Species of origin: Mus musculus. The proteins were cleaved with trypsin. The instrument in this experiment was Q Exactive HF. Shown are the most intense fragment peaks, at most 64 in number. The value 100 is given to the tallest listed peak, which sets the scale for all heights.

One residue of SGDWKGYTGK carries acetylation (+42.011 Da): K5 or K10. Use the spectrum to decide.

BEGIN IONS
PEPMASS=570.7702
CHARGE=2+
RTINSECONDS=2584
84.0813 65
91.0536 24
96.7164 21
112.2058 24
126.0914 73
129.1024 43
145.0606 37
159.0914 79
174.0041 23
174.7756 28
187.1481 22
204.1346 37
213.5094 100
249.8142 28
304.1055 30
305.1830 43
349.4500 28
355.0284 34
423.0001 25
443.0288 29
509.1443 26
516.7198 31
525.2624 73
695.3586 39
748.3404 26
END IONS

Modification at K5 explains y2 at 204.1346, y3 at 305.1830 and y5 at 525.2624; modification at K10 does not. The modification is assigned to K5: SGDWK(ac)GYTGK.

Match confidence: secure, 99%
Assigned peaks: 204.1346 y2, 305.1830 y3, 525.2624 y5, 695.3586 y6, 145.0606 b2, 129.1024 y1-H2O, 84.0813 immonium K-NH3, 126.0914 immonium K(ac)-NH3, 159.0914 immonium W